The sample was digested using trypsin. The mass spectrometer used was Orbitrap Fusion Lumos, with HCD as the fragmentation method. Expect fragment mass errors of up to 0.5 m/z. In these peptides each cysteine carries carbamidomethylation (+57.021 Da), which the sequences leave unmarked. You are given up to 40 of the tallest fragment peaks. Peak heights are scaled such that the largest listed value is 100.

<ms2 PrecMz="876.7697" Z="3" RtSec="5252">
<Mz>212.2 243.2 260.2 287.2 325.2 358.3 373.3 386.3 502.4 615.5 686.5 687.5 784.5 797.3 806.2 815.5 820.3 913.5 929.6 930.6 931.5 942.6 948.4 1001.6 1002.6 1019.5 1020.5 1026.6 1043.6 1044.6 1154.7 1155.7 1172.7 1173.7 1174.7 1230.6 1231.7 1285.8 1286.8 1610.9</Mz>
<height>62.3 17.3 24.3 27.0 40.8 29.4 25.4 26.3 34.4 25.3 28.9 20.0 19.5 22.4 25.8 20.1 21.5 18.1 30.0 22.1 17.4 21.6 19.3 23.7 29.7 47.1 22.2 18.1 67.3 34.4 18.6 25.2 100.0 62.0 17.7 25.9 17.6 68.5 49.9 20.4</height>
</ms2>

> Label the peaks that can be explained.
260.2 (y2), 373.3 (y3), 502.4 (y4), 615.5 (y5), 686.5 (y6), 815.5 (y7), 929.6 (y8), 1043.6 (y9), 1172.7 (y10), 1285.8 (y11), 287.2 (b3), 386.3 (b4), 948.4 (b10), 1019.5 (b11), 1230.6 (b13), 243.2 (y2-17), 1026.6 (y9-17), 1154.7 (y10-18), 1155.7 (y10-17), 1001.6 (b11-18), 1002.6 (b11-17), 358.3 (a4), 784.5 (b16-18(2+) or b9-17), 930.6 (y8 iso1), 1020.5 (b11 iso1), 1044.6 (y9 iso1), 1173.7 (y10 iso1), 1231.7 (b13 iso1), 1286.8 (y11 iso1)

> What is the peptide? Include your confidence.
ATNVGDEGGFAPNILENNEALELLK [highly likely]

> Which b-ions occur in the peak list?
b3, b4, b10, b11 and b13.

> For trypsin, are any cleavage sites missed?
Zero missed sites.

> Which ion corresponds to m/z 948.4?
m/z 948.4 is identified as b10, representing the first 10 residues (ATNVGDEGGF), charge 1+.